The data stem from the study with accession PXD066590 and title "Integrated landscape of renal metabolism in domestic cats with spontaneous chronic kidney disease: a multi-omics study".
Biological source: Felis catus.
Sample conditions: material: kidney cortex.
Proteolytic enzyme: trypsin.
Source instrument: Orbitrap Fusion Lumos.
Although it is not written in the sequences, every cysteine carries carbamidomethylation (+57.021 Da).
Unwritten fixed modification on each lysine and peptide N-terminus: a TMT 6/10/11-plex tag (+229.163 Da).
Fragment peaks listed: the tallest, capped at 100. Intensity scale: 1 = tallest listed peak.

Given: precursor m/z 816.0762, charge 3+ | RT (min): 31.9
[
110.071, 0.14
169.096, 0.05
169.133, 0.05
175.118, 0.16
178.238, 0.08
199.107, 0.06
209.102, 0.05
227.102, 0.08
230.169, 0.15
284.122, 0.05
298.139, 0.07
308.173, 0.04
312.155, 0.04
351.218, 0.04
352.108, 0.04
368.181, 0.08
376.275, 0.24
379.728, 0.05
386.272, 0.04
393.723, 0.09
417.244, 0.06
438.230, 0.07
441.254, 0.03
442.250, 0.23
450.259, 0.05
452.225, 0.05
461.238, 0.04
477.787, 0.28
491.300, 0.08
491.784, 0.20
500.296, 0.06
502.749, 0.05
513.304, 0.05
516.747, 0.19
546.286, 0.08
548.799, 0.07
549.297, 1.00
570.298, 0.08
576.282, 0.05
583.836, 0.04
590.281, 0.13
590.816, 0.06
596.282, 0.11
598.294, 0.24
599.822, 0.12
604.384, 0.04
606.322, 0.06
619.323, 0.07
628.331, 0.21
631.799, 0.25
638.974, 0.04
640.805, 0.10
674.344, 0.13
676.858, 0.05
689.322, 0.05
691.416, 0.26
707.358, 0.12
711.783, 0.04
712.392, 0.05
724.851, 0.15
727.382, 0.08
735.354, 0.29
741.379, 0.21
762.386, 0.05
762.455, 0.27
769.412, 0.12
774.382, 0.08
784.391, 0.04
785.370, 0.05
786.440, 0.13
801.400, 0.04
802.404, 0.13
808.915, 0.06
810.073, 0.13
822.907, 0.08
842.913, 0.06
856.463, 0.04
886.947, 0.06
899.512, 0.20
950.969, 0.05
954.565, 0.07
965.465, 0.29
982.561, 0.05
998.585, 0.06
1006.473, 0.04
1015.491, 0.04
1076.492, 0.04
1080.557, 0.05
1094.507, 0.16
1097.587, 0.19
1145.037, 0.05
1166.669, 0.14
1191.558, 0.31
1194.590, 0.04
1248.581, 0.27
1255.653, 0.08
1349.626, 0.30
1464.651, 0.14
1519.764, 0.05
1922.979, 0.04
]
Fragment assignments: b9++ = 549.30, y9+ = 1191.56, y11+ = 1349.63, y7+ = 965.47, y10+ = 1248.58, b7++ = 442.25, b11++ = 628.33, b13++ = 741.38, b8++ = 491.78, b9+ = 1097.59, y1+ = 175.12, y8+ = 1094.51, whole tag = 230.17, y12+ = 1464.65, b6+ = 786.44, y6+ = 802.40, y5+ = 674.34, parent-H2O+++ = 810.07, b6-NH3+ = 769.41, b10++ = 599.82, y9++ = 596.28, b6++ = 393.72, b11+ = 1255.65, y4+ = 546.29, int PE = 227.10, b14++ = 822.91, b11-H2O++ = 619.32, a8+ = 954.57, b10-H2O++ = 590.82, b15++ = 886.95, y3+ = 417.24, int PE-CO = 199.11, b9-NH3+ = 1080.56, int GPE = 284.12, b8+ = 982.56, y6-NH3+ = 785.37, b5-NH3+ = 712.39, b12++ = 676.86, b16++ = 950.97, y8-H2O+ = 1076.49, b17++ = 1015.49, y6-H2O+ = 784.39, int PVD = 312.16, b1+ = 386.27
Assignment: RQASGGPVDTGPEYQQELER
Reliability: high, 99%
Alternatives: n/a
Molecular formula: C100[13C]4H165N30[15N]O37 | Matched intensity: 54% | Protein match: ATP synthase peripheral stalk subunit F6, mitochondrial (ATP5PF, A0ABI7YEX0) | Protein positions: 67-86 | Protein's organism: Felis catus | Measured neutral mass: 2445.207 Da